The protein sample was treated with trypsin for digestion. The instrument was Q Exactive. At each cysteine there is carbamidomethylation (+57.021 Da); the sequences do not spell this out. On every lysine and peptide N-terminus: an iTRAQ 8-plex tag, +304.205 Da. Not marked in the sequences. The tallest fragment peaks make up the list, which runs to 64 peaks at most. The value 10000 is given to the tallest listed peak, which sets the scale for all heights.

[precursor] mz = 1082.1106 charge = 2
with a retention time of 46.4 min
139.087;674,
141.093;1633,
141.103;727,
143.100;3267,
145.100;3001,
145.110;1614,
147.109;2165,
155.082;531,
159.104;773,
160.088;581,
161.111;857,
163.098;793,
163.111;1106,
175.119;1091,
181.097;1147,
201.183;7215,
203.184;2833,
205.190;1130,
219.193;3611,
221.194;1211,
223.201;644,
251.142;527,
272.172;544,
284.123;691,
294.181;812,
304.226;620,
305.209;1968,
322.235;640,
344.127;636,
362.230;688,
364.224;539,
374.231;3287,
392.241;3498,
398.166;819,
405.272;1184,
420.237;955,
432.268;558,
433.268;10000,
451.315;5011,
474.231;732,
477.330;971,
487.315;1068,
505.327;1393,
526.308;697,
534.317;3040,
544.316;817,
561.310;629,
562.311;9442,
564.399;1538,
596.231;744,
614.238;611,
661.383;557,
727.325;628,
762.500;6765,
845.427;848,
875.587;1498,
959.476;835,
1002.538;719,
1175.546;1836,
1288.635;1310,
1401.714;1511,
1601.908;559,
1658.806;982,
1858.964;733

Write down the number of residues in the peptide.
Number of residues: 14.

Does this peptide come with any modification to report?
No modifications to list.

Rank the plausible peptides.
QEPGENSEILPTLK, 0.99

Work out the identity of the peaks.
int(PG) = 155.082, int(EPG) = 284.123, whole tag = 305.209, int(PGEN) = 398.166, a1 = 405.272, b1 = 433.268, y1 = 451.315, a2 = 534.317, b2 = 562.311, y2 = 564.399, int(PGENSE) = 614.238, y4 = 762.500, b5 = 845.427, y5 = 875.587, b6 = 959.476, b8 = 1175.546, b9 = 1288.635, b10 = 1401.714, y12 = 1601.908

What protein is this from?
Glutathione peroxidase 3 (GPX3, P22352), residues 107 to 120.